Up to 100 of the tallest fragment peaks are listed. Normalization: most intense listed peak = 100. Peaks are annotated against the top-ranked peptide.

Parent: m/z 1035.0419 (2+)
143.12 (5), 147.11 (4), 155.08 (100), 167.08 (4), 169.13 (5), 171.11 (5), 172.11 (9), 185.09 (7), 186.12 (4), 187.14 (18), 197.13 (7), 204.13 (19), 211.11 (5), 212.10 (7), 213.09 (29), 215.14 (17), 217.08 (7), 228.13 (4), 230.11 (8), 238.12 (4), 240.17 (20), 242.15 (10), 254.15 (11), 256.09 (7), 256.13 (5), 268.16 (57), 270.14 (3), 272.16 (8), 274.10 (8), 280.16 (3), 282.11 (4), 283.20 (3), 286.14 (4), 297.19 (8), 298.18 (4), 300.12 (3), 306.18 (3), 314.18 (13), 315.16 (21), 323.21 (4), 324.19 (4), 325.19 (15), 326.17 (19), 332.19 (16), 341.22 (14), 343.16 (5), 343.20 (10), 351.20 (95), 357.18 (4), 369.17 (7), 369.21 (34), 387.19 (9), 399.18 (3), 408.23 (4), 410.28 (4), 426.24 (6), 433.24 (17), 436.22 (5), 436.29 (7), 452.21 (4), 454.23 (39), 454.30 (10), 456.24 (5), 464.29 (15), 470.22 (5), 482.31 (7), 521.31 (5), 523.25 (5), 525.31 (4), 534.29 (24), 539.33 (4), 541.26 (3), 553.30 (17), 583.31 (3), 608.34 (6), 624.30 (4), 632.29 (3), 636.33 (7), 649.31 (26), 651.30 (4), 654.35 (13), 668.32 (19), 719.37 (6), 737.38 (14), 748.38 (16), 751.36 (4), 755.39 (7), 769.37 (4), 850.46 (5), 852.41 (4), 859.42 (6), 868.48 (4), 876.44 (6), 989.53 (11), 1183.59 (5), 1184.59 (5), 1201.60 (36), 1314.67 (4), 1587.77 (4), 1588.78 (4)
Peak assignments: 155.08 b2, 351.20 b4-H2O, 268.16 b3, 454.23 int. PDLQ, 1201.60 y11, 369.21 b4, 213.09 int. PD, 649.31 y6, 534.29 y5, 315.16 y3-NH3, 240.17 a3, 326.17 int. IPD, 668.32 int. PDLQVD, 204.13 y2, 187.14 int. LT-CO, 433.24 y4, 553.30 int. PDLQV, 215.14 int. LT, 748.38 y7, 332.19 y3, 464.29 b5-H2O, 737.38 b8-H2O, 341.22 a4, 314.18 y3-H2O, 654.35 b7, 989.53 y9, 254.15 int. GLT-H2O, 242.15 int. LQ, 387.19 int. TIGD, 272.16 int. GLT, 230.11 int. TQ, 274.10 int. GDT, 636.33 b7-H2O, 212.10 int. TQ-H2O, 217.08 int. DT, 185.09 int. PD-CO, 197.13 int. LT-H2O, 755.39 b8, 256.09 int. GDT-H2O, 859.42 y8-NH3, 876.44 y8, 1184.59 y11-NH3, 521.31 b6-H2O, 171.11 int. GL, 143.12 int. GL-CO, 343.16 int. QVD, 1183.59 y11-H2O, 850.46 b9-H2O, 456.24 int. DLQV, 286.14 int. IGD, 147.11 y1, 186.12 y2-H2O, 868.48 b9, 357.18 int. DLQ, 228.13 int. QV, 632.29 y6-NH3
Interpretation: PGLTIGDTIPDLQVDTTQGK [99%]
Modified residues: none | Calculated mass: 2068.0688 Da | Error: +0.2 ppm | Matched intensity: 80% | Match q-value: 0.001 | Termini: one end was not made by the enzyme | Residues whose order the peaks leave open: P1-G2, I5-D7, P10-D11

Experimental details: Cleaved with trypsin. The experiment used HCD for fragmentation.